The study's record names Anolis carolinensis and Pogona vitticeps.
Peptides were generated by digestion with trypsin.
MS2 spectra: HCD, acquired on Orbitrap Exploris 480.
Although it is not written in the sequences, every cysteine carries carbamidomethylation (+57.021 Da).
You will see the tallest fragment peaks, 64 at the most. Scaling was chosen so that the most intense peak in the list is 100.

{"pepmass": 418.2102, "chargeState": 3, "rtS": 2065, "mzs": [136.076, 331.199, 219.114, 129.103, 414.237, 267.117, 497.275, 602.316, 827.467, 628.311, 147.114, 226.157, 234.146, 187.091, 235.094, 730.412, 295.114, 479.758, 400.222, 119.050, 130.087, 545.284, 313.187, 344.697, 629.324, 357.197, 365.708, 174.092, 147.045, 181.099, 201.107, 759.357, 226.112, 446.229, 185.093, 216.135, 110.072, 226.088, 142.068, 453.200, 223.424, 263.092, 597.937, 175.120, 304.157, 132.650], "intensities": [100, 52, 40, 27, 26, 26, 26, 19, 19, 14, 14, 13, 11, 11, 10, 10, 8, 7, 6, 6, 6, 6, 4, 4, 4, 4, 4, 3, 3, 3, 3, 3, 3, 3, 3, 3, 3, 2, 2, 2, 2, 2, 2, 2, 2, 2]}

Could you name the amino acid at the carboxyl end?
Lysine, written K.

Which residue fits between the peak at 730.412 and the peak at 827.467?
With a residue mass of 97.053, proline (P) matches the gap of 97.055.

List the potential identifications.
YMMPKGVDPSK [very high]

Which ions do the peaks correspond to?
129.10 y(1)-H2O
130.09 y(1)-NH3
136.08 Y immonium
147.11 y(1)
185.09 int. PS
216.14 y(2)-H2O
226.16 int. PK
234.15 y(2)
267.12 a(2)
295.11 b(2)
313.19 y(3)-H2O
331.20 y(3)
357.20 y(7)-NH3++
365.71 y(7)++
400.22 int. KGVD
414.24 y(8)++
446.23 y(4)
453.20 b(8)-NH3++
479.76 y(9)++
497.28 int. PKGVD
545.28 y(10)++
602.32 y(6)
730.41 y(7)
827.47 y(8)

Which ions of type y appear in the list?
y1, y2, y3, y4, y6, y7, y8, y9 and y10.

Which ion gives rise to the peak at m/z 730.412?
The ion y(7) accounts for m/z 730.412: the last 7 residues (KGVDPSK), charge 1+.